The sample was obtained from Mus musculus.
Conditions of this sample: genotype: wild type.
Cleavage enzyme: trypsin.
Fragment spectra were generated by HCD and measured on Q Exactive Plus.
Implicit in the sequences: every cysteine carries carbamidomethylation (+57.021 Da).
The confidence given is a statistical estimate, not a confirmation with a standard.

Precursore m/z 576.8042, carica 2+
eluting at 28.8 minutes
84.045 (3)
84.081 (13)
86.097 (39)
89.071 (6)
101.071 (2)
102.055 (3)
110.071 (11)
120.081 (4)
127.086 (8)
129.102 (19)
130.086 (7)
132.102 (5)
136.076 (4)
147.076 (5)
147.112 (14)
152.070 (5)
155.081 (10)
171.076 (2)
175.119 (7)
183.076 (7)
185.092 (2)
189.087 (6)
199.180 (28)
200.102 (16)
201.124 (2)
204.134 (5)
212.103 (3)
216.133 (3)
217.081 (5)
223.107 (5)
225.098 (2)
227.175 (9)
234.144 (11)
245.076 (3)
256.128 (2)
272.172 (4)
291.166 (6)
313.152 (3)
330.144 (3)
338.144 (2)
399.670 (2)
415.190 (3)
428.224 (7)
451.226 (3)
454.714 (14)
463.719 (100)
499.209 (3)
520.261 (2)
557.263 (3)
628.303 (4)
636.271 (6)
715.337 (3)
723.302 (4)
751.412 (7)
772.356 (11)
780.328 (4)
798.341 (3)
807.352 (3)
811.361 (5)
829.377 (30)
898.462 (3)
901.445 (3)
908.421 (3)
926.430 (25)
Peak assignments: 147.11: y1 +K, 204.13: y2 +G, 291.17: y3 +S, 428.22: y4 +H, 557.26: y5 +E, 628.30: y6 +A, 715.34: y7 +S, 772.36: y8 +G, 829.38: y9 +G, 415.19: y9++, 926.43: y10 +P, 463.72: y10++, 520.26: y11++ +L, 227.18: b2 +IL, 129.10: y1-H2O, 130.09: y1-NH3, 811.36: y9-H2O, 908.42: y10-H2O, 454.71: y10-H2O++, 199.18: a2, 127.09: internal PG-CO, 155.08: internal PG, 212.10: internal PGG, 225.10: internal HS, 338.14: internal AEH, 84.05: imm(E-H2O), 84.08: imm(K-NH3), 86.10: imm(L/I), 102.06: imm(E), 110.07: imm(H)
ID: ILPGGSAEHSGK
Confidence: 99%
PTMs: none; Calculated monoisotopic mass: 1151.5935 Da; Mass error: +0.3 ppm; Explained intensity: 72%; Backbone bonds with an ion: 11 of 11; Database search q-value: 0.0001; Measured neutral mass: 1151.594 Da; Stretches of unproven order: none